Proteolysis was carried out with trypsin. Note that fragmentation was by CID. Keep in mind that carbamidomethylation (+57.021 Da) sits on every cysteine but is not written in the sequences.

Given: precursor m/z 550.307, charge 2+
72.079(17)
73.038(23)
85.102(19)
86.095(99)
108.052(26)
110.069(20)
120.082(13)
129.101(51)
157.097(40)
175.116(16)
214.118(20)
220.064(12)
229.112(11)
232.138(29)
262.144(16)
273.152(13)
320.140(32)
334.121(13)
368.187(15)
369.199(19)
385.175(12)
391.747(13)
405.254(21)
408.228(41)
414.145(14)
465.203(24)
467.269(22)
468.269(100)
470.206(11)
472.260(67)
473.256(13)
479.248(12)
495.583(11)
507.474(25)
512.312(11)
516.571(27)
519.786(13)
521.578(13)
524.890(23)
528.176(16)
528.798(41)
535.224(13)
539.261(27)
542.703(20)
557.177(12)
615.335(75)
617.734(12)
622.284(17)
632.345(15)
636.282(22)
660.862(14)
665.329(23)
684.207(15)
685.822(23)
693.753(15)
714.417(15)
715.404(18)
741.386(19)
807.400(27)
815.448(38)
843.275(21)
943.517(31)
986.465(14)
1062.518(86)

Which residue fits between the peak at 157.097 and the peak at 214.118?
They sit 57.021 apart, and that matches glycine (G) (residue mass 57.021).

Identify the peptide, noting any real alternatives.
(carb)-LGATVFVHGR
Estimated confidence: fairly confident, 90%
Alternatives: nothing close

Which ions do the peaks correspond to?
y4 = 468.269; imm(L/I) = 86.095; y5 = 615.335; y9++ = 472.260; a1 = 129.101; y7++ = 408.228; b1 = 157.097; y7 = 815.448; y9 = 943.517; y2 = 232.138; b5-H2O = 467.269; imm(H) = 110.069; b2 = 214.118; y3 = 369.199; imm(V) = 72.079; y1 = 175.116; b4-H2O = 368.187; y6 = 714.417; b6 = 632.345; imm(F) = 120.082

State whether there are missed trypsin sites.
No.